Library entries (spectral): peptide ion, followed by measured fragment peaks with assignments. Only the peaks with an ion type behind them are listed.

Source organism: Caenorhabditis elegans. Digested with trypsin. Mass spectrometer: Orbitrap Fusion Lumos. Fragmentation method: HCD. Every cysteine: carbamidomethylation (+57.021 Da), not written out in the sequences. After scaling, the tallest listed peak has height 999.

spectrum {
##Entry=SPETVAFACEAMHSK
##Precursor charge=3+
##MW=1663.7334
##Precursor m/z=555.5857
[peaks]
120.081=534 "F immonium"
129.102=218 "y1-H2O"
157.097=281 "a2"
185.093=272 "b2"
234.145=234 "y2"
328.152=211 "internal PET"
371.205=380 "y3"
431.683=278 "y7^2"
467.203=276 "y8^2"
502.245=315 "y4"
526.576=280 "y14^3"
567.280=293 "b6-H2O"
573.284=663 "y5"
576.256=224 "y10^2"
585.291=451 "b6"
684.317=201 "y6-H2O"
702.328=720 "y6"
714.346=220 "b7-H2O"
732.356=214 "b7"
862.358=999 "y7"
933.396=760 "y8"
1080.463=411 "y9"
1151.503=380 "y10"
}
Estimated confidence: high

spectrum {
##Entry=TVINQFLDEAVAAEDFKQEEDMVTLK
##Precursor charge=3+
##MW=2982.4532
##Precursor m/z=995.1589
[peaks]
129.102=131 "y1-H2O"
147.114=113 "y1"
173.129=999 "a2"
201.124=869 "b2"
228.136=188 "internal IN"
243.110=287 "internal NQ"
245.078=141 "internal DE"
260.199=174 "y2"
314.210=110 "b3"
316.116=203 "internal DEA"
356.195=261 "internal INQ"
361.247=371 "y3"
390.181=176 "internal NQF"
415.185=133 "internal DEAV"
429.204=117 "internal LDEA"
591.358=184 "y5"
964.471=110 "y8"
1075.512=158 "y9-NH3"
1084.513=173 "y19^2"
1092.520=229 "y9"
1367.685=199 "y11"
1482.720=124 "y12"
1611.776=128 "y13"
1682.793=143 "y14"
1683.792=227 "y14 isotope"
1753.847=192 "y15"
}
Estimated confidence: high

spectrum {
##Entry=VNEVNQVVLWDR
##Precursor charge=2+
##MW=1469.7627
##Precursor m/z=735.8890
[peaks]
159.092=73 "W immonium"
175.120=172 "y1"
197.094=102 "b2-NH3"
214.119=303 "b2"
229.119=65 "internal EV"
243.108=62 "internal NQ"
244.094=87 "internal NE"
290.147=83 "y2"
326.136=89 "b3-NH3"
342.181=74 "internal VNQ"
343.163=467 "b3"
476.228=160 "y3"
589.311=257 "y4"
688.380=470 "y5"
787.451=256 "y6"
915.501=221 "y7"
1012.526=130 "y8-NH3"
1029.552=999 "y8"
1128.618=345 "y9"
1257.661=309 "y10"
1371.714=92 "y11"
}
Estimated confidence: high

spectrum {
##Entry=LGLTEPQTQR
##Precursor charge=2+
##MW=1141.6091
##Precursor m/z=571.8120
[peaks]
171.114=73 "b2"
175.120=45 "y1"
187.145=41 "internal LT-CO"
197.129=40 "internal LT-H2O"
215.140=44 "internal LT"
254.151=50 "internal GLT-H2O"
272.162=31 "internal GLT"
284.198=35 "b3"
315.173=80 "y5^2"
367.236=50 "b4-H2O"
385.248=47 "b4"
401.207=33 "internal GLTE"
404.227=39 "y3"
477.754=34 "y8-H2O^2"
486.298=24 "a5"
496.278=57 "b5-H2O"
506.267=44 "y9-H2O^2"
514.293=26 "b5"
562.815=28 "parent-H2O^2"
563.305=28 "parent-NH3^2"
612.317=58 "y5-NH3"
629.340=999 "y5"
740.372=38 "y6-H2O"
758.382=241 "y6"
859.430=477 "y7"
972.514=50 "y8"
1029.538=153 "y9"
}
Estimated confidence: high

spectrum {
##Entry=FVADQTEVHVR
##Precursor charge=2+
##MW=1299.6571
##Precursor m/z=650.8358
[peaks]
120.081=174 "F immonium"
175.120=131 "y1"
219.150=654 "a2"
229.118=52 "internal EV"
247.145=310 "b2"
274.189=88 "y2"
318.183=64 "b3"
411.247=161 "y3"
426.224=107 "y7-NH3^2"
492.250=54 "y8^2"
510.318=148 "y4"
527.771=163 "y9^2"
639.361=157 "y5"
740.408=290 "y6"
851.444=118 "y7-NH3"
868.465=253 "y7"
983.493=404 "y8"
1037.507=67 "y9-NH3"
1054.532=999 "y9"
}
Estimated confidence: high